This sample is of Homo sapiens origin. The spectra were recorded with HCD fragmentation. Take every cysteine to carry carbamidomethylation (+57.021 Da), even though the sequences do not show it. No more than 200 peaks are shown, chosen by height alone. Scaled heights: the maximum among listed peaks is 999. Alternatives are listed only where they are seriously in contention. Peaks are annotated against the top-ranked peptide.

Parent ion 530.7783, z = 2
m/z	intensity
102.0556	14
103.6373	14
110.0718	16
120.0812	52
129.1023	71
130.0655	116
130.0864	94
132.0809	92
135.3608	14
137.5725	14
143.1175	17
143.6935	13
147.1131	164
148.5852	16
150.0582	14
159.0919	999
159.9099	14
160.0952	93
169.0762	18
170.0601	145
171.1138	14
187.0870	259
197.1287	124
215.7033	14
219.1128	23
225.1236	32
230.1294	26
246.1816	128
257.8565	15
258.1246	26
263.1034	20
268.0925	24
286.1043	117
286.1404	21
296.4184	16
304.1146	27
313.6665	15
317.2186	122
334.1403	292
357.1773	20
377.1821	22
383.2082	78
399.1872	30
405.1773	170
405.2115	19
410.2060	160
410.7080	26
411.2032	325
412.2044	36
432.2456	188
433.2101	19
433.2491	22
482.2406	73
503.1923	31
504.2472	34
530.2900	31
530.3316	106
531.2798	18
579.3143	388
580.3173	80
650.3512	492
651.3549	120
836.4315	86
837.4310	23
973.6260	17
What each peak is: 147.1131 = y1, 246.1816 = y2, 317.2186 = y3, 432.2456 = y4, 579.3143 = y5, 650.3512 = y6, 836.4315 = y7, 225.1236 = b2, 411.2032 = b3, 482.2406 = b4, 129.1023 = y1-H2O, 130.0864 = y1-NH3, 410.2060 = y7-NH3++, 197.1287 = a2, 383.2082 = a3, 143.1175 = internal AV-CO, 171.1138 = internal AV, 219.1128 = internal AF, 230.1294 = internal WA-CO, 258.1246 = internal WA, 263.1034 = internal FD, 286.1404 = internal DAV, 334.1403 = internal AFD, 405.1773 = internal AFDA, 433.2101 = internal FDAV, 120.0812 = imm. F, 159.0919 = imm. W, 160.0952 = imm. W isotope, 410.7080 = y7-NH3++ isotope, 412.2044 = b3 isotope, 433.2491 = y4 isotope, 580.3173 = y5 isotope, 651.3549 = y6 isotope, 837.4310 = y7 isotope
Putative peptide: (pyro)-QLWAFDAVK
Assignment confidence: almost certain, 99%
Chemical formula: C52H73N11O13
Monoisotopic mass: 1059.5389 Da
Share of listed intensity explained: 78%
Cleavages seen: 7 of 8
Organism: Homo sapiens
Precursor neutral mass: 1059.542 Da